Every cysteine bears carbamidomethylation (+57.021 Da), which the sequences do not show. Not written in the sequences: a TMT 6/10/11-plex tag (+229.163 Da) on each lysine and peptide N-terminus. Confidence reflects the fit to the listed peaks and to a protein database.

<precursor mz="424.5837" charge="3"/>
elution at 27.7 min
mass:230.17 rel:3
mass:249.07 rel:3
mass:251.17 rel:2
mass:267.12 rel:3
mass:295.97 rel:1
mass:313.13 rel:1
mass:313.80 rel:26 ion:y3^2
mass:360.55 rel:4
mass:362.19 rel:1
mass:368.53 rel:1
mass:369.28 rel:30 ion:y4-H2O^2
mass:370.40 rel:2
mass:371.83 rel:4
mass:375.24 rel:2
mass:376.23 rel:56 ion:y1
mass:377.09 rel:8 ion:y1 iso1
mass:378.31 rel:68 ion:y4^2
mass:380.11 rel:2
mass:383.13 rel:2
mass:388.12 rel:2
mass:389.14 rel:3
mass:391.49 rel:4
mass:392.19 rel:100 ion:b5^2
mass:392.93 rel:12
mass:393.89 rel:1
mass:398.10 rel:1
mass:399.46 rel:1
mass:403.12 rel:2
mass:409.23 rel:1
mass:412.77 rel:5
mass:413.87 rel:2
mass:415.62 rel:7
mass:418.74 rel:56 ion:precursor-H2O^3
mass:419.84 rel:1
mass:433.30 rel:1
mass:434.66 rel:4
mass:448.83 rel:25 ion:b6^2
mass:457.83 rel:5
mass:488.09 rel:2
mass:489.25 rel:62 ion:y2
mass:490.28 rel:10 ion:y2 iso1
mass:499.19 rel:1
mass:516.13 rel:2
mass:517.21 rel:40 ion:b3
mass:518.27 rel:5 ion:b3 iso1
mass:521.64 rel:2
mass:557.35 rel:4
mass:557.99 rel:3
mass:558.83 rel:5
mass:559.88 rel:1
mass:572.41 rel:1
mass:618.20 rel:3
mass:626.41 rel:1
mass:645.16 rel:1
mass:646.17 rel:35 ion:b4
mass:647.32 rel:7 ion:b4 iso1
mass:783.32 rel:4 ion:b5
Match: ASEEHLK
Match probability: 0.80

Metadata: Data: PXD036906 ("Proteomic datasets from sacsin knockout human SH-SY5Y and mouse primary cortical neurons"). Organism(s): Mus musculus. The sample was digested using trypsin. The experiment used CID for fragmentation. Fragments were measured at unit resolution, so match them within 0.5 m/z.